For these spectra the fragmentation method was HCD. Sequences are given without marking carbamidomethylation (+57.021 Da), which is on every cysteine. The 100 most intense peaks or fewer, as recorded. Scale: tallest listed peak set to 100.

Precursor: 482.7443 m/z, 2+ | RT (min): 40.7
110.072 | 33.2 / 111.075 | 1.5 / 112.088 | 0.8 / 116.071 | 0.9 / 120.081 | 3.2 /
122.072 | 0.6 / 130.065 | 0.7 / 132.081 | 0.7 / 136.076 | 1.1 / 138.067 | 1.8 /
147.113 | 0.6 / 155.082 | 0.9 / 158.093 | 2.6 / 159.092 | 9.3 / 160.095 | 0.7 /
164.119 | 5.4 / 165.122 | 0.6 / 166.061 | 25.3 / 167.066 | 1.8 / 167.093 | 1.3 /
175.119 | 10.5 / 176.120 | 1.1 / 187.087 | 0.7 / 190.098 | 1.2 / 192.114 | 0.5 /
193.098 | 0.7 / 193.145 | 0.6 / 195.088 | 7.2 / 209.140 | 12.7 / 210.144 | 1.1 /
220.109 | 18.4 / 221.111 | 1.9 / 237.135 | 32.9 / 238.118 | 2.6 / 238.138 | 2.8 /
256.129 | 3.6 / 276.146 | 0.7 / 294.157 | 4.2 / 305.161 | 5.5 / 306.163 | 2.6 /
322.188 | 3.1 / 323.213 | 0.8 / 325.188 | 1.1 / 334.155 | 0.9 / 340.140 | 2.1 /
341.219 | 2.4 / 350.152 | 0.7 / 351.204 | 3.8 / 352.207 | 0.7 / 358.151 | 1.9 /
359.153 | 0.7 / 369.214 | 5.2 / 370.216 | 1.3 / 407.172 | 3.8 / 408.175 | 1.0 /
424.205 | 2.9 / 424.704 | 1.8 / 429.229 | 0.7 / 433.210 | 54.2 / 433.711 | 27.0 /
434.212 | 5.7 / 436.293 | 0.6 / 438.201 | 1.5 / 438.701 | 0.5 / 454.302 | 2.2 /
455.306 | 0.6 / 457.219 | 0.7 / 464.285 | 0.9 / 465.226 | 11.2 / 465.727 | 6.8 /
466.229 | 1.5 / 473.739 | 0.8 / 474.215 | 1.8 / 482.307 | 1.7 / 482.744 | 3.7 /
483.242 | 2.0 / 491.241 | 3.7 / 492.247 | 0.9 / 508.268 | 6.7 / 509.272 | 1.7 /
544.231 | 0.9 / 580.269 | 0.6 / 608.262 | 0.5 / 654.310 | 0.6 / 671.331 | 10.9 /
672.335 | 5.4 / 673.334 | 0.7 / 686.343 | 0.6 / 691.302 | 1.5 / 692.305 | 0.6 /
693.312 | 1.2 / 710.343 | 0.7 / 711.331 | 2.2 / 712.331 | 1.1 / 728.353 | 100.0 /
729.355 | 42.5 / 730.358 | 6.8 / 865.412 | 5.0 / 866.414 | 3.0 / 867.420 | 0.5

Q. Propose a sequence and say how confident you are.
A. {"VHGYWFR": "very strong, 99%"}

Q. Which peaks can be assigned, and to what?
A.
110.072 → H immonium
111.075 → H immonium isotope
112.088 → R-NH3 immonium
120.081 → F immonium
136.076 → Y immonium
158.093 → y1-NH3+
159.092 → W immonium
160.095 → W immonium isotope
167.093 → int HG-CO
175.119 → y1+
195.088 → int HG
209.140 → a2+
210.144 → a2+ isotope
220.109 → b4-H2O++
237.135 → b2+
238.138 → b2+ isotope
276.146 → b3-H2O+
294.157 → b3+
305.161 → y2-NH3+
306.163 → int WF-CO
322.188 → y2+
334.155 → int WF
350.152 → int YW
358.151 → int HGY
359.153 → int HGY isotope
407.172 → int GYW
408.175 → int GYW isotope
433.210 → y6++
433.711 → y6++ isotope
434.212 → y6++ 2nd isotope
457.219 → b4+
473.739 → precursor-H2O++
482.744 → precursor++
483.242 → precursor++ isotope
491.241 → y3-NH3+
492.247 → y3-NH3+ isotope
508.268 → y3+
509.272 → y3+ isotope
544.231 → int HGYW
654.310 → y4-NH3+
671.331 → y4+
672.335 → y4+ isotope
673.334 → y4+ 2nd isotope
711.331 → y5-NH3+
712.331 → y5-NH3+ isotope
728.353 → y5+
729.355 → y5+ isotope
730.358 → y5+ 2nd isotope
865.412 → y6+
866.414 → y6+ isotope
867.420 → y6+ 2nd isotope

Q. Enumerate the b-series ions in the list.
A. b2, b3 and b4.

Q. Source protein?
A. Myeloid cell surface antigen CD33 (CD33, P20138), residues 56 to 62 (not unique: other genes encoding it, 4).